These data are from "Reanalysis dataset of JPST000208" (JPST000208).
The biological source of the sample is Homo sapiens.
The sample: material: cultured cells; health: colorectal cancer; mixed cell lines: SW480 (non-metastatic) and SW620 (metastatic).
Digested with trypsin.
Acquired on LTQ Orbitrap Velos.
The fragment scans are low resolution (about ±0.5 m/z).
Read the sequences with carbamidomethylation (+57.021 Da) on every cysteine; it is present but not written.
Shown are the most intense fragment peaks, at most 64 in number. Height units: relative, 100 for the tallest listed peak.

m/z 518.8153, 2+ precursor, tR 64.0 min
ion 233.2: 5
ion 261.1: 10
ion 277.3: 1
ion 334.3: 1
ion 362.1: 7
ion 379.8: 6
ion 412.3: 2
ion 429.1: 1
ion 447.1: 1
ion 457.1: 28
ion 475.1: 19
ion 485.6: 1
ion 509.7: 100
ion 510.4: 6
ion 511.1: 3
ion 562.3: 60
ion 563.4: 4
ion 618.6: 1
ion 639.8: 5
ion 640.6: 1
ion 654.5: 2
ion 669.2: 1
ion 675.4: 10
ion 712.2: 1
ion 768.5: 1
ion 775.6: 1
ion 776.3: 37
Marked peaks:
m/z 362.1: y(3) +SKK
m/z 475.1: y(4) +I
m/z 776.3: y(7) +IGM
m/z 261.1: b(2) +LF
m/z 562.3: b(5) +IGM
m/z 675.4: b(6) +I
m/z 457.1: y(4)-H2O
m/z 379.8: y(7)-H2O^2
m/z 233.2: a(2)
m/z 509.7: parent-H2O^2
m/z 563.4: b(5) M+1
Likeliest peptide: LFIGMISKK (60%)